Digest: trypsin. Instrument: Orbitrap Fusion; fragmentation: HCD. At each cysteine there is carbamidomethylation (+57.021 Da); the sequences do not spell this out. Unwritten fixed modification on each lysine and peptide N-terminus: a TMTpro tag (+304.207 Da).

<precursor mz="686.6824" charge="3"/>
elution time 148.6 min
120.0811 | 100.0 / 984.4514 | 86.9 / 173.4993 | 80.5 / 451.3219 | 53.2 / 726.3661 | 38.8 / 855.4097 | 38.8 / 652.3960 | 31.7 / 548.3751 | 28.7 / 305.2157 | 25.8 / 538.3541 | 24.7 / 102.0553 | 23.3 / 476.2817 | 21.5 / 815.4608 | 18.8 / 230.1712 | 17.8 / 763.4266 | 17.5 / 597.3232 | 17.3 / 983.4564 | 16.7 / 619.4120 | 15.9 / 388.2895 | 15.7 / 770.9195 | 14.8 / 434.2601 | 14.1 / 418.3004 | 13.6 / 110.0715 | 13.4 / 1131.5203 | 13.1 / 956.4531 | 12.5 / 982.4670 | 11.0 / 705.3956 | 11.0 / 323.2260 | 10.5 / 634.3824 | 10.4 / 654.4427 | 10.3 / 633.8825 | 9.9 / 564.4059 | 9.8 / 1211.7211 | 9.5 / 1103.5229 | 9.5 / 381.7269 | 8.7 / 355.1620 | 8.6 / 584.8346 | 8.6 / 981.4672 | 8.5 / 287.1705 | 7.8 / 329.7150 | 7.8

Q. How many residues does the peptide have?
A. Residue count: 11.

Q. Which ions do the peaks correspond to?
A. 451.32 y1 +K; 538.35 y2 +S; 652.40 y3 +N; 434.26 b1 +E; 597.32 b2 +Y; 726.37 b3 +E; 855.41 b4 +E; 984.45 b5 +E; 1131.52 b6 +F; 634.38 y3-H2O; 763.43 y4-NH3; 381.73 y4-H2O++; 956.45 a5; 1103.52 a6; 102.06 immonium E; 120.08 immonium F; 305.22 whole tag

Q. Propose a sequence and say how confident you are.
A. EYEEEFFQNSK
P(correct): 99%